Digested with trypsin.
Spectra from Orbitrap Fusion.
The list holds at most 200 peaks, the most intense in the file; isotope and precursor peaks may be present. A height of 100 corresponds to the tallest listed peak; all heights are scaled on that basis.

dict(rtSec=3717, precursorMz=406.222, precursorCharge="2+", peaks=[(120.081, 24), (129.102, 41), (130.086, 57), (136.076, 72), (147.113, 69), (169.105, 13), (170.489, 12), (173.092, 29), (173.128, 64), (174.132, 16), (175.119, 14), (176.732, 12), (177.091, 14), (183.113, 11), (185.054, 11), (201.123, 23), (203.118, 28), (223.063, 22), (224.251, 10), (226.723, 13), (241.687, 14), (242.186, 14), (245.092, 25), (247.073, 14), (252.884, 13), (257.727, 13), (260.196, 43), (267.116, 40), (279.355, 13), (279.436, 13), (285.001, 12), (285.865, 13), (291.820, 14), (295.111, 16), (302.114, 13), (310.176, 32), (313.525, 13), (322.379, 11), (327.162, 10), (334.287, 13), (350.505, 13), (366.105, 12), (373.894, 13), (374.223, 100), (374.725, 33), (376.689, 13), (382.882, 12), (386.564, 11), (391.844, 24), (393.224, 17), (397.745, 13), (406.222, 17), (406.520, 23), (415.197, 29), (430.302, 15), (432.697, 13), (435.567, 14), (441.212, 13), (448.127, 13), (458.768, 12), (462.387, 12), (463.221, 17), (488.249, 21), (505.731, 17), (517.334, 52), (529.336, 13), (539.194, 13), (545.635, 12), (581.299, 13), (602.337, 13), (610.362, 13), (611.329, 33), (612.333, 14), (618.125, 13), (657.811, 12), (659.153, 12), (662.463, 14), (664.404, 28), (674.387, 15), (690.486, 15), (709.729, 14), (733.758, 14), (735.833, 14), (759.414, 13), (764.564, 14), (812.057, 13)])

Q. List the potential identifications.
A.
  M[Oxidation]FSGILK 0.99

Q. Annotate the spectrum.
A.
mz,ion
120.081,imm(F)
129.102,y1-H2O
130.086,y1-NH3
147.113,y1
242.186,y2-H2O
260.196,y2
267.116,a2
295.111,b2
374.223,precursor-CH4SO(2+)
374.725,precursor-CH4SO(2+) iso1
406.222,precursor(2+)
430.302,y4
488.249,b5-CH4SO
517.334,y5
664.404,y6

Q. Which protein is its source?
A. Uncharacterized protein (CHLRE_06g278125v5, A0A2K3DNX1), residues 103 to 109; number of other genes with the same peptide: 1.

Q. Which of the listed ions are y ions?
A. y1, y2, y4, y5 and y6.